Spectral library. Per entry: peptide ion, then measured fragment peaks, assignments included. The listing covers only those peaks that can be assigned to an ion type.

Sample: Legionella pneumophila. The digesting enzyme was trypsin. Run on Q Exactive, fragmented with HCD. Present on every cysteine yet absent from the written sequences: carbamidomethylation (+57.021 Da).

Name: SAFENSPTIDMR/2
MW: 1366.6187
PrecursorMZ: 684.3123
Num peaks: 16
120.081 999 immonium F
131.082 136 a2
159.076 154 b2
171.113 205 int PT-CO
175.119 120 y1
199.108 154 int PT
249.123 170 int FE-CO
277.118 290 int FE
306.144 174 b3
306.159 568 y2
391.161 82 int FEN
421.186 124 y3
732.370 747 y6
819.402 340 y7
916.419 116 y8-NH3
933.445 516 y8
Confidence: 90%

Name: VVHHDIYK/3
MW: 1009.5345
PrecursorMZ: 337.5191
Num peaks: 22
110.072 999 immonium H
129.103 686 y1-H2O
130.087 455 y1-NH3
136.076 696 immonium Y
147.113 641 y1
171.150 664 a2
199.144 116 b2
237.135 506 b4++
253.094 190 int HD
275.125 210 int HH
310.176 369 y2
366.178 284 int HDI
390.153 209 int HHD
406.707 675 y6++
423.261 173 y3
456.242 140 y7++
489.222 182 int VHHD
503.237 240 int HHDI
529.241 135 int HDIY
538.288 202 y4
588.289 79 b5
675.347 716 y5
Confidence: 99%

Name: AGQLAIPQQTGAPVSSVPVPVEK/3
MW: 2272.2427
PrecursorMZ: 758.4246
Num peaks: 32
101.072 119 a2
169.134 292 int PV-CO
185.129 74 int LA
197.129 261 int PV
226.119 231 int PQ
257.125 246 b3
258.145 79 y2-H2O
276.156 95 y2
284.161 94 int PVS
298.213 69 int LAI
325.187 62 int GAPV
326.172 96 int PVE
353.182 75 b4-NH3
354.177 233 int PQQ
370.209 160 b4
413.251 64 a5
424.220 201 b5-NH3
441.246 546 b5
455.226 100 int PQQT
472.278 897 y4
526.336 107 a6
537.304 155 b6-NH3
554.331 422 b6
569.331 74 y11++
583.284 369 int PQQTGA
668.399 999 y6
767.467 73 y7
854.500 105 y8
860.469 122 y17++
941.532 332 y9
1136.607 94 b12
1137.658 323 y11
Confidence: 99%

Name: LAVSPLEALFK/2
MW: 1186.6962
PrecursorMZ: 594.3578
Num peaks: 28
120.081 154 immonium F
129.103 113 y1-H2O
143.118 85 int AV-CO
147.113 97 y1
157.134 543 a2
159.113 92 int VS-CO
171.113 71 int AV
183.150 47 int PL-CO
185.129 999 b2
187.108 210 int VS
211.145 68 int PL
258.145 100 int AVS
284.197 147 b3
294.182 66 y2
340.187 95 int PLE
371.229 73 b4
407.266 63 y3
409.245 349 y7++
411.224 142 int PLEA
452.761 55 y8++
478.303 116 y4
524.309 113 int PLEAL
607.346 122 y5
720.430 81 y6
817.483 631 y7
904.516 637 y8
1003.584 360 y9
1074.621 143 y10
Confidence: 99%

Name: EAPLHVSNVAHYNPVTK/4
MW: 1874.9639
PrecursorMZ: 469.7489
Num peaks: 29
110.072 999 immonium H
129.102 381 y1-H2O
130.086 178 y1-NH3
136.076 220 immonium Y
147.113 252 y1
173.092 245 a2
183.076 347 b2-H2O
183.149 281 int PL-CO
211.144 124 int PL
230.150 111 y2-H2O
237.134 133 int HV
248.160 401 y2
251.150 167 int LH
348.203 332 int PLH
419.728 214 y15++++
419.979 164 y15++++ isotope
429.727 208 y7++
444.281 274 y4
465.245 146 y8++
489.256 319 y13+++
558.324 172 y5
559.302 181 y15+++
615.317 178 y11++
648.346 116 int PLHVSN
664.852 210 y12++
721.388 368 y6
733.381 144 y13++
858.447 191 y7
929.484 129 y8
Confidence: 99%